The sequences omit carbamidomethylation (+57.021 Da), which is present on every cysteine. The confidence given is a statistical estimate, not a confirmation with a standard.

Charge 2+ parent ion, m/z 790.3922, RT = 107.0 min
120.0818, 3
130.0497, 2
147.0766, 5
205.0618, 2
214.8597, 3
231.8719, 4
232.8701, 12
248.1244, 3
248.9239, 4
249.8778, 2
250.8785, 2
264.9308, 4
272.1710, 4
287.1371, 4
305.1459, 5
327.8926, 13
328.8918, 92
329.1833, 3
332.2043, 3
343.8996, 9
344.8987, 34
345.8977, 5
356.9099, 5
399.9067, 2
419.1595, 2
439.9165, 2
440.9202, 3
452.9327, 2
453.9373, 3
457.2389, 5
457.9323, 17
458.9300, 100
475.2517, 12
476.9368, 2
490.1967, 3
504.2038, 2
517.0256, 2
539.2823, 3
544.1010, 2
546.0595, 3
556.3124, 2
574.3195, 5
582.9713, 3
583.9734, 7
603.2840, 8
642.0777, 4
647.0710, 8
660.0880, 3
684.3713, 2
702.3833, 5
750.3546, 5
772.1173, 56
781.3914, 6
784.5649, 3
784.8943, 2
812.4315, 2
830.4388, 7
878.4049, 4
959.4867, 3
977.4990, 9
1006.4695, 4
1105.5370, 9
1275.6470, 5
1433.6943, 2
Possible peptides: {"GM(ox)VDALFQGAVGLGTQ": 0.99}
Mods: oxidation on M2
Formula: C68H110N18O23S
Termini: one end was not made by the enzyme
Fragment annotation: Imm-F = 120.0818 | y1-NH3 = 130.0497 | y1 = 147.0766 | b2 = 205.0618 | y2 = 248.1244 | y3-H2O = 287.1371 | y3 = 305.1459 | internal GLGT = 329.1833 | b4 = 419.1595 | y5-H2O = 457.2389 | y5 = 475.2517 | b5 = 490.1967 | b6-CH4SO = 539.2823 | y6-H2O = 556.3124 | y6 = 574.3195 | b6 = 603.2840 | y8-H2O = 684.3713 | y8 = 702.3833 | b7 = 750.3546 | p-H2O²⁺ = 781.3914 | y9-H2O = 812.4315 | y9 = 830.4388 | b8 = 878.4049 | y10-H2O = 959.4867 | y10 = 977.4990 | b10 = 1006.4695 | b11 = 1105.5370 | b13 = 1275.6470

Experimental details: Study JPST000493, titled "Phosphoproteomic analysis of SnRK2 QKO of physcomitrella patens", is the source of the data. Recorded for this sample: organism: Physcomitrella patens. Digest: trypsin. Analysis was carried out on TripleTOF 5600.